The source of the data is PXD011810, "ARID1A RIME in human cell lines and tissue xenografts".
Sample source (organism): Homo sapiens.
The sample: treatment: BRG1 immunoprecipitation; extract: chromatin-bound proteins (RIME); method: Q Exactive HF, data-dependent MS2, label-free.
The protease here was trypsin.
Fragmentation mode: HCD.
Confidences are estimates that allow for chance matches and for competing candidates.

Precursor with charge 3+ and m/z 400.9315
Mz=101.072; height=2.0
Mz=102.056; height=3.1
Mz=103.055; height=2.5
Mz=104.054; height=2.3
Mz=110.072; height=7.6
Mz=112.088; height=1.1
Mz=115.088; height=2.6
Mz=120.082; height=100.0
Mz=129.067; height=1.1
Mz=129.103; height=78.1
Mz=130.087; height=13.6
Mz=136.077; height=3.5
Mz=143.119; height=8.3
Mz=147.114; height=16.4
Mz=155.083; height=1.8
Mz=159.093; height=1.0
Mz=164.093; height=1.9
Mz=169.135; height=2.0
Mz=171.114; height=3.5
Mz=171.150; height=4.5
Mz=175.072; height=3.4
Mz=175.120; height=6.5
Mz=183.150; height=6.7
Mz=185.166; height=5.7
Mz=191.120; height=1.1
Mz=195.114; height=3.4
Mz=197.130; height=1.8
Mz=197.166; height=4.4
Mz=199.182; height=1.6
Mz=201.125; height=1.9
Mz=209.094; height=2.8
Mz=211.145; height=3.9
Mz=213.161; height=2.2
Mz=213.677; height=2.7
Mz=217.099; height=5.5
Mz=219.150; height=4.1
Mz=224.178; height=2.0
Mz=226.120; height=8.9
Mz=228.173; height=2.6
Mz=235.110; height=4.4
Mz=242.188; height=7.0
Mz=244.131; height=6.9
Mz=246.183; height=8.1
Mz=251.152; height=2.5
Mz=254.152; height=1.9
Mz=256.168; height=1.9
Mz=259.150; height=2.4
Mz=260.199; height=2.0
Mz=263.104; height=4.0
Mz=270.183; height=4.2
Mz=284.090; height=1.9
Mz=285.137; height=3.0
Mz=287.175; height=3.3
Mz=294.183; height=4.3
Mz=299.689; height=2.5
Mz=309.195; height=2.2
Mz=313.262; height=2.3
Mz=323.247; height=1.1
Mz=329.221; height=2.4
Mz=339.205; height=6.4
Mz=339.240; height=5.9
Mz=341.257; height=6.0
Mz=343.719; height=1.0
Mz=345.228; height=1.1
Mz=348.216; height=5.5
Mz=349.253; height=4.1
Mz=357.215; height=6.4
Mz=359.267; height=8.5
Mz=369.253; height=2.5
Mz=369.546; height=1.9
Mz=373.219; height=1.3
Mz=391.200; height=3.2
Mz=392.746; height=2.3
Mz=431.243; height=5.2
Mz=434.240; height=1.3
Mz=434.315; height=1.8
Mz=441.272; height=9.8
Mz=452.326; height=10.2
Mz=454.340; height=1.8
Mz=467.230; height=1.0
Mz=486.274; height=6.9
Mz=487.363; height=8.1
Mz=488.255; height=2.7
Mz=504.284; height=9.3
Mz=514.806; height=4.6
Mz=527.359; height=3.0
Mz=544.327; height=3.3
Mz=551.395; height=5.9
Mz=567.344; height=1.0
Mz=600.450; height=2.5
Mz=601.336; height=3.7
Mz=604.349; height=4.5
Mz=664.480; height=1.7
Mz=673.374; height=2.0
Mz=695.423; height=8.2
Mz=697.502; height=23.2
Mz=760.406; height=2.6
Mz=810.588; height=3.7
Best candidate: FDKLPIKIVK
Probability: 99%
Other possibilities: n/a
Mods: none
Elemental formula: C59H101N13O13
Bond coverage: 9 of 9
Species: Homo sapiens
Observed mass: 1199.773 Da
Annotated peaks:
* 120.08 = immonium F
* 129.10 = y1-18
* 130.09 = y1-17
* 147.11 = y1
* 228.17 = y2-18
* 235.11 = a2
* 244.13 = b4-17(2+)
* 246.18 = y2
* 263.10 = b2
* 339.24 = int. KLP
* 341.26 = y3-18
* 349.25 = y6(2+)
* 357.22 = int. DKL
* 359.27 = y3
* 391.20 = b3
* 452.33 = int. KLPI
* 454.34 = int. IKIV
* 486.27 = b4-18
* 487.36 = y4
* 504.28 = b4
* 527.36 = y9(2+)
* 551.40 = int. PIKIV
* 600.45 = y5
* 601.34 = b5
* 697.50 = y6
* 810.59 = y7